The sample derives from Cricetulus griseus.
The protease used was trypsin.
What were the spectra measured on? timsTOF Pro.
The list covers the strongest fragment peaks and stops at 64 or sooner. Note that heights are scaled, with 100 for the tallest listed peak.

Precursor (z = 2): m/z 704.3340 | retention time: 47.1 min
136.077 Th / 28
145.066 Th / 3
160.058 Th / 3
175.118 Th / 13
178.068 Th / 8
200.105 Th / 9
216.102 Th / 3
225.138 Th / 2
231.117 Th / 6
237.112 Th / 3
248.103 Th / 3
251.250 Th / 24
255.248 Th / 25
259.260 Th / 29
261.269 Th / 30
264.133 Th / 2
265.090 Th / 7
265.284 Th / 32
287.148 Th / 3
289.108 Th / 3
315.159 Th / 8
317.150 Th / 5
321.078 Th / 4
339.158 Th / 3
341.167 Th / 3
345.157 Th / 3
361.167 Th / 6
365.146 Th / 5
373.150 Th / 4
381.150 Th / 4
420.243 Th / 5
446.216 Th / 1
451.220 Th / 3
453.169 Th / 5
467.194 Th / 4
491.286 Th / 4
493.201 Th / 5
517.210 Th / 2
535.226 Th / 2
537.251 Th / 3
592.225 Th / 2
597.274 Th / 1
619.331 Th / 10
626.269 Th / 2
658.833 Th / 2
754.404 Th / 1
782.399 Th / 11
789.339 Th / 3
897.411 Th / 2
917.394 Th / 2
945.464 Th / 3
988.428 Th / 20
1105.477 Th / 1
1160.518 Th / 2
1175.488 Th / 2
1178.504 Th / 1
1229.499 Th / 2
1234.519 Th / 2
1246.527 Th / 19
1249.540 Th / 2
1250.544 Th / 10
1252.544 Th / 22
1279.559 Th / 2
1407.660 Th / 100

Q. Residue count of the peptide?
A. Residue count: 8.

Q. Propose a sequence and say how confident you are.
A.
1) (+304.21)-DAQYYC(+57.02)QR [firm, 99%]

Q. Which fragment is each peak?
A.
y1 175.118
y4 626.269
y5 789.339
y6 917.394
y7 988.428
b1 420.243
b2 491.286
b3 619.331
b4 782.399
b5 945.464
b6 1105.477
a4 754.404
p 1407.660
imm(Y) 136.077

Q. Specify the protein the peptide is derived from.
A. Protein SGT1 homolog (Sugt1, A0A8C2MWC2), residues 44 to 51; it is shared, with other genes numbering 1.

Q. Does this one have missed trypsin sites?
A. None present.

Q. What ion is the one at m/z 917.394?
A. You are looking at y6 at m/z 917.394, which corresponds to the last 6 residues (QYYCQR), charge 1+.

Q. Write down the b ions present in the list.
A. b1, b2, b3, b4, b5 and b6.